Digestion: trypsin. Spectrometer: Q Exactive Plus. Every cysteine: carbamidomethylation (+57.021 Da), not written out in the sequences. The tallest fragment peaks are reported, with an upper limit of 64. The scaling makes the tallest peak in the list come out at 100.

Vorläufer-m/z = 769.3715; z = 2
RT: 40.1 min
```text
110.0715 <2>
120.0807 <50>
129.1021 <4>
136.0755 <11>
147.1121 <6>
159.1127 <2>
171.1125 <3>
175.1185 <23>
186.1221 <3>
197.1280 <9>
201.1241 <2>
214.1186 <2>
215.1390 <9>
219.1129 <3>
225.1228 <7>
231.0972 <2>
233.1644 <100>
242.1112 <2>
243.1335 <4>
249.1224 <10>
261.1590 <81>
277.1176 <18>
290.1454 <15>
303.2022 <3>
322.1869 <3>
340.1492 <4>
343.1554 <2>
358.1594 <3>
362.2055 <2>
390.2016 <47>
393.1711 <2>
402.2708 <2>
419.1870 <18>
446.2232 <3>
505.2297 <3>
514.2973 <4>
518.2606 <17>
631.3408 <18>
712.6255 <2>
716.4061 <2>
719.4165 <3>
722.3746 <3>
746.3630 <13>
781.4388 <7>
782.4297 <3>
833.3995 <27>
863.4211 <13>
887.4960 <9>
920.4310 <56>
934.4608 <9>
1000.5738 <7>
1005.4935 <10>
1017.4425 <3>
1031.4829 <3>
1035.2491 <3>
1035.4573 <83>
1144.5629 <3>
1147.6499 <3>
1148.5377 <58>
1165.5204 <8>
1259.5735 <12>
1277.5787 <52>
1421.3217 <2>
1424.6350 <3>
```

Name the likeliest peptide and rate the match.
{"LFELDSSDIVEDR": "very strong"}

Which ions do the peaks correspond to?
imm(F) (120.0807); y1 (175.1185); int EL-CO (215.1390); int EL-H2O (225.1228); a2 (233.1644); int EL (243.1335); int FE-CO (249.1224); b2 (261.1590); int FE (277.1176); y2 (290.1454); int ELD-H2O (340.1492); int ELD (358.1594); a3 (362.2055); b3 (390.2016); y3 (419.1870); int FELD (505.2297); y4 (518.2606); y5 (631.3408); y6 (746.3630); y7 (833.3995); y8 (920.4310); y9-H2O (1017.4425); y9 (1035.4573); y10 (1148.5377); y11-H2O (1259.5735); y11 (1277.5787)

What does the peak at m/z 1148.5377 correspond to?
Identity of m/z 1148.5377: y10 - the last 10 residues (LDSSDIVEDR), charge 1+.

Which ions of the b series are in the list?
b2 and b3.

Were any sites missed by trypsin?
There are none.

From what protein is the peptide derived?
L-type lectin-like domain-containing protein (NEZAVI_LOCUS13129, A0A9P0HLC8), residues 245 to 257.